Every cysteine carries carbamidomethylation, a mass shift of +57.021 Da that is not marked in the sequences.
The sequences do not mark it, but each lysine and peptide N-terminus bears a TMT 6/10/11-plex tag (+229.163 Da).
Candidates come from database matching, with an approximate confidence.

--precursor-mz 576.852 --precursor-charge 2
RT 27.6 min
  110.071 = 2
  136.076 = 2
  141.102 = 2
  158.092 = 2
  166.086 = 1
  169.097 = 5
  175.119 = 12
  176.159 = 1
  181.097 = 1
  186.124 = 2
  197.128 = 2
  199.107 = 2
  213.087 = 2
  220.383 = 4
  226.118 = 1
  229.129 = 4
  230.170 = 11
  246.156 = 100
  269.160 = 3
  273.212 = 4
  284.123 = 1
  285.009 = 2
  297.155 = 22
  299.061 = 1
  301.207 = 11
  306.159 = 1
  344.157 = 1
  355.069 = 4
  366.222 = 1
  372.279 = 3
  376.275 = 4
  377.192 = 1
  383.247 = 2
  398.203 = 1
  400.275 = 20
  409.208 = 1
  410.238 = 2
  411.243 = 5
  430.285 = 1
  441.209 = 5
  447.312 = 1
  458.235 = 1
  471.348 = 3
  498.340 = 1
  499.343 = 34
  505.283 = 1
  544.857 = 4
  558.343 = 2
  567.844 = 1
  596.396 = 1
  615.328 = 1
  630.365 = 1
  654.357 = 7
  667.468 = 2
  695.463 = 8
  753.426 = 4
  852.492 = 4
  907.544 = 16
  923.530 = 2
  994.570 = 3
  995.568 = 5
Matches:
- AVVPVPDAR: 0.99
Monoisotopic mass: 1151.6865 Da
Backbone bonds with an ion: 7 of 8
Source protein: Ribosome-binding ATPase YchF (ychF, A0A6P1ZN81)
Protein positions: 43-51
Residues whose order the peaks leave open: P6-D7
Peaks accounted for: 158.09 [y1-NH3], 175.12 [y1], 197.13 [internal VP], 213.09 [internal PD], 229.13 [y2-NH3], 230.17 [intact tag], 246.16 [y2], 273.21 [a1], 284.12 [internal PDA], 301.21 [b1], 344.16 [y3-NH3], 372.28 [a2], 400.28 [b2], 409.21 [internal PVPD], 441.21 [y4-NH3], 458.24 [y4], 471.35 [a3], 499.34 [b3], 567.84 [precursor-H2O++], 596.40 [b4], 654.36 [y6], 667.47 [a5], 695.46 [b5], 753.43 [y7], 852.49 [y8], 907.54 [b7]

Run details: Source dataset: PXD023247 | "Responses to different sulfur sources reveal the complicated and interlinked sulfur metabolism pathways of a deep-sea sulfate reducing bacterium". Organism of origin: Oceanidesulfovibrio marinus. The protease here was trypsin. The measurements used Q Exactive Plus as the mass spectrometer and HCD for fragmentation.